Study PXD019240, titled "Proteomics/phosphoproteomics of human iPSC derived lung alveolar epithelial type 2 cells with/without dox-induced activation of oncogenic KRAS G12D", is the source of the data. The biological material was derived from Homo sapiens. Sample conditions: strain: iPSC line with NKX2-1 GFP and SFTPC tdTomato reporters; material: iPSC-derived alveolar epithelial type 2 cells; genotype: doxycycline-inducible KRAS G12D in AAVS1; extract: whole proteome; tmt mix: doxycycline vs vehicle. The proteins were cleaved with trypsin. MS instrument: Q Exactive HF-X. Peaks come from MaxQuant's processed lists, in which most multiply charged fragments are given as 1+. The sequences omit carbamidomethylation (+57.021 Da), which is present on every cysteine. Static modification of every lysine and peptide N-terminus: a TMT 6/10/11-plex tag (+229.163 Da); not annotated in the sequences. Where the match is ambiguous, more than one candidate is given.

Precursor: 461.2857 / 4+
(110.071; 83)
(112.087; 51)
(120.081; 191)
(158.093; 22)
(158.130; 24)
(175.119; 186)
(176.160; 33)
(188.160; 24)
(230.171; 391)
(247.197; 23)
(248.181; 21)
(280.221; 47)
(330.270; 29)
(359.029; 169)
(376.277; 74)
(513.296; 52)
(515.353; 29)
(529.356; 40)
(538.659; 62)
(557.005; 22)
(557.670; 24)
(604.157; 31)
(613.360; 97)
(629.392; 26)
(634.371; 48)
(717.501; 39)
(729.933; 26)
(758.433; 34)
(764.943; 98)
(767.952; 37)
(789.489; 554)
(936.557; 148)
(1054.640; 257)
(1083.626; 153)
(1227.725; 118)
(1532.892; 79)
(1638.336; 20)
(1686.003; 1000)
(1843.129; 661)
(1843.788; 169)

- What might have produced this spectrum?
  KSDFFINKR
Confidence in the match: firm, 99%
Competing matches: none

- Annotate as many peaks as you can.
  175.12: y1, 789.49: b3, 936.56: b4, 1083.63: b5, 158.09: y1-NH3, 515.35: y2-NH3, 629.39: y3-NH3, 112.09: R-NH3 immonium, 120.08: F immonium, 230.17: cleaved tag

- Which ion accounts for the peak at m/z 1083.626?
  The peak at m/z 1083.626 is assigned to b5, which represents the first 5 residues (KSDFF), charge 1+.

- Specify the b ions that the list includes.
  b3, b4 and b5.

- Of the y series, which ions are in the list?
  y1.